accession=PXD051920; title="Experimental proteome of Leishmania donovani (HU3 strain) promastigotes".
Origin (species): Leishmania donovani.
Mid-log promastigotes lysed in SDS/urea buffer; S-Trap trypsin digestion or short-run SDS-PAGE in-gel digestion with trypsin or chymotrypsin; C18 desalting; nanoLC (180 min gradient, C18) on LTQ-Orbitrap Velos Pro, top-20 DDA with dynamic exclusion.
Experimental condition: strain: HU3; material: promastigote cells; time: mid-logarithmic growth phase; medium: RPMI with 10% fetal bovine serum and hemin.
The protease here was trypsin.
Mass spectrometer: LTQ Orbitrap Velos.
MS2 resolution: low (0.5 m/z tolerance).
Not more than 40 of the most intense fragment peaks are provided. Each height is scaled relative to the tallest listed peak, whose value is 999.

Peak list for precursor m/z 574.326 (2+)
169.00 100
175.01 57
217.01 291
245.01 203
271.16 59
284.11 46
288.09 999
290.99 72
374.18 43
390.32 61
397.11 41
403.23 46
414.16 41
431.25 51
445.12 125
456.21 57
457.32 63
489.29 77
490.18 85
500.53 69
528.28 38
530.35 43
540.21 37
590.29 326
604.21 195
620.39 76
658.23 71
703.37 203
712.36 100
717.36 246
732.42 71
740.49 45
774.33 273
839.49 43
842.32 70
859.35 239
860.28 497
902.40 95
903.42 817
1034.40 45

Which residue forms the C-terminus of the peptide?
Lysine, written K.

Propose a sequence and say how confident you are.
IMEAITVVGSK
Chance of being right: 99%

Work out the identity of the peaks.
903.42 y_9 | 590.29 y_6 | 217.01 a_2 or y_2-NH3 | 774.33 y_8 | 245.01 b_2 | 703.37 y_7 | 445.12 b_4 | 489.29 y_5 | 290.99 y_3 | 390.32 y_4 | 1034.40 y_10 | 374.18 b_3 | 839.49 b_8-H2O | 540.21 b_5-H2O

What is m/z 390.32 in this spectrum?
m/z 390.32 is y_4: the last 4 residues (VGSK), charge 1+.

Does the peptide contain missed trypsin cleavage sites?
No missed cleavages.

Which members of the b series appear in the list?
b2, b3 and b4.